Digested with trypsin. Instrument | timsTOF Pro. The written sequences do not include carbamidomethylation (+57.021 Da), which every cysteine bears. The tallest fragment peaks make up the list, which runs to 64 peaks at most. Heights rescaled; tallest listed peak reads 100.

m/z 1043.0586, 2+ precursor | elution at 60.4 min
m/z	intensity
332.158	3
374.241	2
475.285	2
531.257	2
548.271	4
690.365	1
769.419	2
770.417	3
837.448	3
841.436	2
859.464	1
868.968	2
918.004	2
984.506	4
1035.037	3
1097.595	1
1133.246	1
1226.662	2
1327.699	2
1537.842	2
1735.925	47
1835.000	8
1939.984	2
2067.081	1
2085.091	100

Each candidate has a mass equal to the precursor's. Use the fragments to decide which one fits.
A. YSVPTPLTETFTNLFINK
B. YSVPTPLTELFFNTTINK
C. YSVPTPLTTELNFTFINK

Answer B: YSVPTPLTELFFNTTINK.

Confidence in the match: 99%
Fragment assignments: 374.241 y3, 475.285 y4, 690.365 y6, 837.448 y7, 984.506 y8, 1097.595 y9, 1226.662 y10, 1327.699 y11, 1537.842 y13, 769.419 y13²⁺, 1735.925 y15, 1835.000 y16, 918.004 y16²⁺, 548.271 b5, 859.464 b8, 332.158 b3-H2O, 841.436 b8-H2O, 2085.091 precursor